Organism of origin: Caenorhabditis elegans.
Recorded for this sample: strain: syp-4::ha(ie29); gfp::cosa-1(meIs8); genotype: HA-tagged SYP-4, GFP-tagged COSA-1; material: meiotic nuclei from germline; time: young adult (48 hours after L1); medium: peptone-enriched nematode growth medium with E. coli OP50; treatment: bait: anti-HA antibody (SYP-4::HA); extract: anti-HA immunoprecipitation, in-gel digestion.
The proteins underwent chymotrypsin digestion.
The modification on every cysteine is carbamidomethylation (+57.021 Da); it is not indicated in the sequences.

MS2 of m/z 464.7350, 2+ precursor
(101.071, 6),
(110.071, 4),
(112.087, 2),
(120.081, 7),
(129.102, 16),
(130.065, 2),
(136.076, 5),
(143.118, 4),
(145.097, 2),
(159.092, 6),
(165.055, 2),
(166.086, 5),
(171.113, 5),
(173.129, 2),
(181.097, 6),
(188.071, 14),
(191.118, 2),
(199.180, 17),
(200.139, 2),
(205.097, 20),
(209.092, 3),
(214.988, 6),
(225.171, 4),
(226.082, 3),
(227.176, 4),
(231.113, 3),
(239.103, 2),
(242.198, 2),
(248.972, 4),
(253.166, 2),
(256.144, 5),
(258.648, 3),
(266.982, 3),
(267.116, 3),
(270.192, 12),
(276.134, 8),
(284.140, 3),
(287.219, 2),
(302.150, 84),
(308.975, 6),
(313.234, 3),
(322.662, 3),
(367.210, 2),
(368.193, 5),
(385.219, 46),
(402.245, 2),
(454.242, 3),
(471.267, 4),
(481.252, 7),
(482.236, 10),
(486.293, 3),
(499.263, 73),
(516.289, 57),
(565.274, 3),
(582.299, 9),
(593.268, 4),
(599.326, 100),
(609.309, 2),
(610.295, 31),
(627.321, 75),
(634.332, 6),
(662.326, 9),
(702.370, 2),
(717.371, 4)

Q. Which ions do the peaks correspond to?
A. a5 (599.326); y2 (302.150); b5 (627.321); b4 (499.263); b3 (385.219); b5-NH3 (610.295); y1 (205.097); b2 (270.192); b4-NH3 (482.236); b4-H2O (481.252); imm Q (101.071); imm W (159.092); b3-NH3 (368.193); a4 (471.267); y2-H2O (284.140); b2-NH3 (253.166); b5-H2O (609.309); imm R-NH3 (112.087); a2 (242.198); b3-H2O (367.210)

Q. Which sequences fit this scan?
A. {"RLDNQPW": "99%"}

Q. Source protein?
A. Transcription initiation factor IIF subunit alpha (gtf-2f1, Q17558), residues 98 to 104.

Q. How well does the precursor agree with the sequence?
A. Calculated m/z 464.7354 implies an error of -0.9 ppm.